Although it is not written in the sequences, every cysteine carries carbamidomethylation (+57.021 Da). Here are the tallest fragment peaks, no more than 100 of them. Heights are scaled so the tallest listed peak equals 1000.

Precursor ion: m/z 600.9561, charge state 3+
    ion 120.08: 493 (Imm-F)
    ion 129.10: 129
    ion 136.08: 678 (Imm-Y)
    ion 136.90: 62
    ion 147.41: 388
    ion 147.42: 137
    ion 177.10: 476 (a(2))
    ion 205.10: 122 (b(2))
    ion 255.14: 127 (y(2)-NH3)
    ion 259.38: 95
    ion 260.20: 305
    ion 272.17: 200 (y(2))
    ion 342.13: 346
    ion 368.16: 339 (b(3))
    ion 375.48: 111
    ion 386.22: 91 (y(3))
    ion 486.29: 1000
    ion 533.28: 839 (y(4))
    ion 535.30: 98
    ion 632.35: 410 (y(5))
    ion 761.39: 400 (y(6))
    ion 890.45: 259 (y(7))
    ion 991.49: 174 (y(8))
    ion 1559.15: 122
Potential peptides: {"GFYLNQSTEEVFNPR": "very high"}
Mods: none | Formula: C81H117N21O26 | Calculated monoisotopic mass: 1799.8479 Da | Precursor error: -0.8 ppm | Explained intensity: 62% | Bond coverage: 9 of 14 | Order not fixed by the main ion series: G1-F2, L4-S7, P14-R15

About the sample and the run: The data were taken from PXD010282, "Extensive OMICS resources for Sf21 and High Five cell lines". The study covers Spodoptera frugiperda and Trichoplusia ni. Sample details: strain: High Five; material: cells; extract: tryptic peptides, high pH reversed-phase prefractionated; method: MaxQuant Andromeda peak list, HCD FTMS. The protein sample was treated with trypsin for digestion. Fragment peaks have been charge-reduced to 1+ wherever their charge could be determined.